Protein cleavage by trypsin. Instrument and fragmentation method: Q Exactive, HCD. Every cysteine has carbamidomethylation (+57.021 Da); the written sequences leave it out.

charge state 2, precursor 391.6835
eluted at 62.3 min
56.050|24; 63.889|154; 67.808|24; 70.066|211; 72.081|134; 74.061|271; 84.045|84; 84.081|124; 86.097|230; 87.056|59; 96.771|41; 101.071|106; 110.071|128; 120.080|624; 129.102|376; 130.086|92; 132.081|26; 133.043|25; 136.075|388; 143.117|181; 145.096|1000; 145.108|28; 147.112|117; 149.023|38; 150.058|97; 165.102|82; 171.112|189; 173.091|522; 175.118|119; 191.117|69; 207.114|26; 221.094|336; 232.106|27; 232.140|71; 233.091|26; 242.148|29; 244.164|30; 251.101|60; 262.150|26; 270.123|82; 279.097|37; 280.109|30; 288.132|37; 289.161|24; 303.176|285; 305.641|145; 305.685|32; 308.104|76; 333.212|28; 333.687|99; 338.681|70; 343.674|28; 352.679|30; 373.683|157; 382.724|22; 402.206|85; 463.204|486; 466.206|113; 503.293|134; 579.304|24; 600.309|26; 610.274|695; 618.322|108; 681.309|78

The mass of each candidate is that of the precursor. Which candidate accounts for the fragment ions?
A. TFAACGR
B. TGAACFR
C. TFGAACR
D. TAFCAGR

Answer: D
The number of matched b and y ions is 5 for A, 2 for B, 2 for C and 9 for D.

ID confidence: 99%
Matched peaks: 145.096: a2+, 610.274: y5+, 120.080: Imm-F, 173.091: b2+, 463.204: y4+, 303.176: y3+, 74.061: a1+, 305.641: y5++, 175.118: y1+, 681.309: y6+, 308.104: internal FC, 232.140: y2+, 280.109: internal FC-CO, 232.106: y4++, 133.043: Imm-C(cam)